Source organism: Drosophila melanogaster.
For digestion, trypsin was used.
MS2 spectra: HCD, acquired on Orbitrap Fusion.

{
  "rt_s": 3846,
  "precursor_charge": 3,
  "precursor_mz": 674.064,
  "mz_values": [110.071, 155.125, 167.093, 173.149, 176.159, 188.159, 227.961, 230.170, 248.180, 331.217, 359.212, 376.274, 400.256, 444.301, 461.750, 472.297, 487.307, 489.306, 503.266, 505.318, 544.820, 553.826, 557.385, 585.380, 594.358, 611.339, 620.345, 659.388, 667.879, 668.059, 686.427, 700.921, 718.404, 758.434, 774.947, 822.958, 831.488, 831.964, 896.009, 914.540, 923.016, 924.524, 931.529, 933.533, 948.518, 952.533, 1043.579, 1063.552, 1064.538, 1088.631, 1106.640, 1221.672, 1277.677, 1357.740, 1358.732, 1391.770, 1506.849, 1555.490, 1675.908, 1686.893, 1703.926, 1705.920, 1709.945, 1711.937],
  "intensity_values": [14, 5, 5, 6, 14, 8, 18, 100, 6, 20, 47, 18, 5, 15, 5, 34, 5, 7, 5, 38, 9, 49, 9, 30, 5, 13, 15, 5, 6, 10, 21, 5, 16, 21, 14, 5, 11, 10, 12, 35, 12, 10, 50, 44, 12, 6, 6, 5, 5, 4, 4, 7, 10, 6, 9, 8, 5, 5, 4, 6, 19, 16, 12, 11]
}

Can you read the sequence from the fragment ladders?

Since the precursor at m/z 674.064 has charge 3+, its neutral mass is 2019.170 Da.

The y series is read from the C-terminus and starts from water plus a proton (19.018):
y1 376.274: +357.256 = K(+229.16)
y2 505.318: +129.044 = E
y3 620.345: +115.027 = D
y5 1106.640: +486.295 = a gap consistent with E + K(+229.16)
y6 1221.672: +115.032 = D
The last y ion falls 798.51 short of MH+, which corresponds to a gap (residues unknown)

Take a proton (1.007) as the start and read the b series from the N-terminus:
b1 359.212: +358.205 = E with the terminal +229.16
b2 472.297: +113.085 = L/I
b3 585.380: +113.083 = L/I
b4 686.427: +101.047 = T
b6 914.540: +228.113 = a gap consistent with D + L/I, or E + V, or M + P
b7 1043.579: +129.039 = E

Joining the ladders at b 686.427 and y 1221.672: 113.09 = L/I
Joining the ladders at b 1043.579 and y 620.345: 357.26 = K(+229.16)

matched_peptide = [TMT6plex]-ELLTLDEK[TMT6plex]DEK[TMT6plex]; calculated_mass = 2019.171 Da. Caveat: nothing in these steps tells L from I.

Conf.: firm
Annotated peaks:
376.27,y1
505.32,y2
620.35,y3
489.31,y4++
1106.64,y5
553.83,y5++
1221.67,y6
611.34,y6++
667.88,y7++
718.40,y8++
774.95,y9++
831.49,y10++
359.21,b1
472.30,b2
585.38,b3
686.43,b4
914.54,b6
1043.58,b7
700.92,b8++
758.43,b9++
822.96,b10++
487.31,y2-H2O
1088.63,y5-H2O
544.82,y5-H2O++
331.22,a1
444.30,a2
557.39,a3
668.06,parent-H2O+++
230.17,intact tag